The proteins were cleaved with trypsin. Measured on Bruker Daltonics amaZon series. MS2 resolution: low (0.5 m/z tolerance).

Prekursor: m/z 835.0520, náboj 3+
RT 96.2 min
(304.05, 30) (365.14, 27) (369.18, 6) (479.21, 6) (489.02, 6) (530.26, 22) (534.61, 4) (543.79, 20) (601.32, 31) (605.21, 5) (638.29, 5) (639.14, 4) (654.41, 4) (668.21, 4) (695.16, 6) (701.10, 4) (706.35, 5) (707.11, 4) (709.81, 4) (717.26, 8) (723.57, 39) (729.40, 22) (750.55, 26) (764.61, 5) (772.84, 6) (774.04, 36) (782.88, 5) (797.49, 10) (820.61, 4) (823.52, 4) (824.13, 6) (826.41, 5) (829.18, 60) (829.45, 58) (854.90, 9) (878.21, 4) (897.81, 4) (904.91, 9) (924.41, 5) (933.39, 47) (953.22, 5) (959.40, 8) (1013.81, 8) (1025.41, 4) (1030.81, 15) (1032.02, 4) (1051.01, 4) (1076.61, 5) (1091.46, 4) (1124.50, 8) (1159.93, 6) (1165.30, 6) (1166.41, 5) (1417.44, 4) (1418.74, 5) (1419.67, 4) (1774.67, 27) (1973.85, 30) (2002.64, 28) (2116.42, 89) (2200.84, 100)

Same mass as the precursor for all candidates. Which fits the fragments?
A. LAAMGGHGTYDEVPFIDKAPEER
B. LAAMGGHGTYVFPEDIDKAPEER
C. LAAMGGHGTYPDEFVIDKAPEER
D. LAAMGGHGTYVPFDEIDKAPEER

Select D (LAAMGGHGTYVPFDEIDKAPEER). Matched ions (b and y): 21 for A, 22 for B, 21 for C and 25 for D.

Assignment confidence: confident
Peak labels:
304.05: y2
530.26: y4
601.32: y5
729.40: y6
365.14: y6²⁺
479.21: y8²⁺
543.79: y9²⁺
723.57: y12²⁺
772.84: y13²⁺
854.90: y14²⁺
904.91: y15²⁺
933.39: y16²⁺
2002.64: y17
1030.81: y18²⁺
706.35: y19³⁺
1124.50: y20²⁺
1159.93: y21²⁺
797.49: y22³⁺
638.29: b7
695.16: b8
959.40: b10
1417.44: b14
774.04: b15²⁺
1774.67: b17
1973.85: b19
1165.30: b22²⁺
826.41: y7-H2O
924.41: y16-H2O²⁺
369.18: b4-H2O
1091.46: b21-H2O²⁺
829.18: precursor-H2O³⁺